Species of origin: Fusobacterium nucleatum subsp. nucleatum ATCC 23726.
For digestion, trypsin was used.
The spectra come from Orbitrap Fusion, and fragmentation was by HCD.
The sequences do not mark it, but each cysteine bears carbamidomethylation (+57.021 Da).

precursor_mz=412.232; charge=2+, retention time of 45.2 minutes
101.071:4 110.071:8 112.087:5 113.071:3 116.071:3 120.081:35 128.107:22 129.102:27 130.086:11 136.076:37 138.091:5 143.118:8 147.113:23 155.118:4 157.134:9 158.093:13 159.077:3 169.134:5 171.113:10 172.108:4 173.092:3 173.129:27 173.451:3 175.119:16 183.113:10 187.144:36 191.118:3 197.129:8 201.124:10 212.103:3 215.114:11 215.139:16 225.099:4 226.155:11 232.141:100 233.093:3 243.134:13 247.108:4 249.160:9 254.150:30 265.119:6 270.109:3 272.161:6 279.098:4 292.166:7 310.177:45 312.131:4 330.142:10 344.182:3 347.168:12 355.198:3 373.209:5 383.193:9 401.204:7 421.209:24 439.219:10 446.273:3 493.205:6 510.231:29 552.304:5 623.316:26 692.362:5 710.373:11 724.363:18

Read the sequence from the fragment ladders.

The precursor has m/z 412.232 and charge 2+, which gives a neutral mass of 822.449 Da.

From a start of water plus a proton (19.018), the y ions read from the C-terminal end:
y1 147.113: +128.095 = K
y2 310.177: +163.064 = Y
y3 439.219: +129.042 = E
y4 552.304: +113.085 = L/I
y6 710.373: +158.069 = a gap, perhaps A + S, or G + T
Remainder from the last y ion to MH+: 113.08 = L/I

Take a proton (1.007) as the start and read the b series from the N-terminus:
b2 171.113: +170.106 = a gap, perhaps A + V, or G + L/I
b3 272.161: +101.048 = T

Given the precursor mass, the b ion at 171.113 and the y ion at 710.373 break bonds that are 57.02 apart: G

For the matched peptide, IGTIEYK, the calculated mass is 822.449 Da. The steps do not tell L from I, so the letters chosen there are not shown by the ladders.

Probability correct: 99%
Fragment assignments: 147.113 (y1) | 310.177 (y2) | 439.219 (y3) | 552.304 (y4) | 710.373 (y6) | 171.113 (b2) | 272.161 (b3) | 129.102 (y1-H2O) | 130.086 (y1-NH3) | 292.166 (y2-H2O) | 421.209 (y3-H2O) | 692.362 (y6-H2O) | 254.150 (b3-H2O) | 143.118 (a2) | 344.182 (internal TIE) | 401.204 (internal GTIE) | 136.076 (immonium Y)
Probable co-eluting peptide: VTLYDGR [z=2] - 175.119 (y1) | 201.124 (b2) | 232.141 (y2) | 347.168 (y3) | 510.231 (y4) | 623.316 (y5) | 724.363 (y6)